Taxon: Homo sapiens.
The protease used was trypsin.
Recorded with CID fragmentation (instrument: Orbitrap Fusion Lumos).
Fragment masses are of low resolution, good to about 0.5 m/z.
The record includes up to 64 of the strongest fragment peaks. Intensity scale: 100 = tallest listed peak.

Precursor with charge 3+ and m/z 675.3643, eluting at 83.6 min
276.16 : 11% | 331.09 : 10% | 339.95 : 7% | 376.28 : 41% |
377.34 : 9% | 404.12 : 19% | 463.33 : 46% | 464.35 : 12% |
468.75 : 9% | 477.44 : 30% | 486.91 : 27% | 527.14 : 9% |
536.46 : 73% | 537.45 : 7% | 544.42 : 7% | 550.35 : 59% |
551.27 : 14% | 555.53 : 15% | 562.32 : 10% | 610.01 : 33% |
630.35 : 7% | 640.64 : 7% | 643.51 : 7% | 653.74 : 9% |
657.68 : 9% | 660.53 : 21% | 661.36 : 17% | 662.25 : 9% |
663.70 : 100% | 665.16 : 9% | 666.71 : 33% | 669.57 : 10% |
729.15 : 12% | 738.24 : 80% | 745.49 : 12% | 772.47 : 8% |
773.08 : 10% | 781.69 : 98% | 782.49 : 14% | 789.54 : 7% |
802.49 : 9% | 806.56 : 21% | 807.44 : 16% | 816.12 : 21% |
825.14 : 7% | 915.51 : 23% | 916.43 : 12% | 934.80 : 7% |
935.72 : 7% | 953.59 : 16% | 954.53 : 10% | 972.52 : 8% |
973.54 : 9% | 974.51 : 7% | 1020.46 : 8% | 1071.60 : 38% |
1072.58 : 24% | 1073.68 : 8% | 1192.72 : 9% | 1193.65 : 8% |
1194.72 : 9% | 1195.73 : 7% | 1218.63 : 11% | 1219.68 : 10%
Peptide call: (+229.16)-QSNGEGIGVFQQSSK(+229.16)
Estimated confidence: high, 99%
Formula: C81[13C]8H144N22[15N]2O29
Theoretical neutral mass: 2023.0740 Da
Precursor error: -1.5 ppm
Matched intensity: 64%
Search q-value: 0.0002
Protein: Solute carrier family 15 member 4 (SLC15A4, Q8N697)
Location: 278-292
Taxon: Homo sapiens
Annotated peaks: 376.28 -> y1; 463.33 -> y2; 550.35 -> y3; 339.95 -> y4++; 806.56 -> y5; 953.59 -> y6; 477.44 -> y6++; 555.53 -> y8++; 640.64 -> y10++; 745.49 -> b5; 802.49 -> b6; 915.51 -> b7; 972.52 -> b8; 486.91 -> b8++; 1071.60 -> b9; 536.46 -> b9++; 1218.63 -> b10; 610.01 -> b10++; 738.24 -> b12++; 781.69 -> b13++; 789.54 -> y5-NH3; 729.15 -> b12-H2O++; 772.47 -> b13-H2O++; 816.12 -> b14-H2O++; 669.57 -> prec-H2O+++; 377.34 -> y1 13C; 464.35 -> y2 13C; 551.27 -> y3 13C; 916.43 -> b7 13C; 1072.58 -> b9 13C; 1219.68 -> b10 13C